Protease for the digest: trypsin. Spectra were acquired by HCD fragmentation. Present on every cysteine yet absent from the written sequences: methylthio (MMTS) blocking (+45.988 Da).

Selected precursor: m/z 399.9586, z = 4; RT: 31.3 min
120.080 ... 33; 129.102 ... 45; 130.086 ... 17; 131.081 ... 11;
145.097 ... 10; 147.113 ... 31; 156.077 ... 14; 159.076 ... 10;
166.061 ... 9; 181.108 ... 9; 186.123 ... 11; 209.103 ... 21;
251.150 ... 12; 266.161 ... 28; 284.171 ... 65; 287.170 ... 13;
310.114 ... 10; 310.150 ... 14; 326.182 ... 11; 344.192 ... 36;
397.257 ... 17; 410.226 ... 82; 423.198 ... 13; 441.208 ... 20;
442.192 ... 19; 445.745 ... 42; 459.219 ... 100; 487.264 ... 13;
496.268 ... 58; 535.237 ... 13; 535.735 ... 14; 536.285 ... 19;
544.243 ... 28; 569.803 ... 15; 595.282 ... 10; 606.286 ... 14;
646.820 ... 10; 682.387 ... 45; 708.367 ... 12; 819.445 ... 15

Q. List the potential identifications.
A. KGTGN(deam)FTAHGDIIHK
Conf.: high

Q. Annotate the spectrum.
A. 120.080 [imm. F], 129.102 [y1-H2O], 130.086 [y1-NH3], 131.081 [GT-CO internal], 147.113 [y1], 159.076 [GT internal], 181.108 [AH-CO internal], 186.123 [b2], 209.103 [AH internal], 251.150 [IH internal], 266.161 [y2-H2O], 284.171 [y2], 287.170 [b3], 310.114 [HGD internal], 310.150 [TAH internal], 326.182 [b4-H2O], 344.192 [b4], 397.257 [y3], 410.226 [y7(2+)], 423.198 [HGDI internal], 441.208 [b5-H2O], 442.192 [b5-NH3], 445.745 [y8(2+)], 459.219 [b5], 487.264 [y9-H2O(2+)], 496.268 [y9(2+)], 535.237 [b11-H2O(2+)], 535.735 [b11-H2O(2+) M+1], 544.243 [b11(2+)], 569.803 [y10(2+)], 606.286 [b6], 646.820 [y12-H2O(2+)], 682.387 [y6], 819.445 [y7]

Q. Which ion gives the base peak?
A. mz=459.219; ion=b5; description=the first 5 residues (KGTGN), charge 1+

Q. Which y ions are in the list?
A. y1, y2, y3, y6, y7, y8, y9 and y10.

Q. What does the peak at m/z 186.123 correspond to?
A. m/z 186.123: b2, the first 2 residues (KG), charge 1+.

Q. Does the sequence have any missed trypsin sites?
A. Yes, 1: after K1.